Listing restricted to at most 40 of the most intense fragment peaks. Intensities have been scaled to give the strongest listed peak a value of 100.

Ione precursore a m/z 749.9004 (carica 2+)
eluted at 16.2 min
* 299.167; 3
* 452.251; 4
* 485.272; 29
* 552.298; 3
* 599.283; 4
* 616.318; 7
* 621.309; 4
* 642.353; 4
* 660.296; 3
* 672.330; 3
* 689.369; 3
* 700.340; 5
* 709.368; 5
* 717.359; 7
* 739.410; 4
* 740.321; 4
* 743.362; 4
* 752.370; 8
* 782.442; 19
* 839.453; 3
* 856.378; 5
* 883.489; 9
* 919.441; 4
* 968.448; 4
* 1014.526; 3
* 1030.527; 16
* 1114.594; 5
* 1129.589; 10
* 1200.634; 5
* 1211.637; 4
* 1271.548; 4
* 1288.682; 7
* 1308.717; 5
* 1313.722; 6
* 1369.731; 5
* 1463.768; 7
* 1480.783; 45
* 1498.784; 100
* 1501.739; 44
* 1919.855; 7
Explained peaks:
mz,ion
299.167,b3
452.251,b5-NH3
485.272,y5
599.283,b6-NH3
616.318,b6
689.369,a7
700.340,b7-NH3
717.359,b7
782.442,y8
883.489,y9
1014.526,b10
1030.527,y10
1129.589,y11
1200.634,y12
1288.682,b14-CH4SO
1313.722,y13
Likeliest peptide: QGIAVM[Oxidation]TPTVPGSPK
Estimated confidence: high, 99%
Molecular formula: C65H111N17O21S | Error: +0.1 ppm | Share of listed intensity explained: 32% | Bonds covered: 7 of 14 | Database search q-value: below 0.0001 | Protein: SH3 and multiple ankyrin repeat domains protein 2 (Shank2, Q80Z38) | Protein's organism: Mus musculus | Stretches of unproven order: Q1-G2, P8-V10, P11-K15

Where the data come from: Sample: Mus musculus. Sample conditions: extract: BONCAT-labelled protein enrichment (DBCO beads). Digestion: trypsin. MS instrument: timsTOF Pro.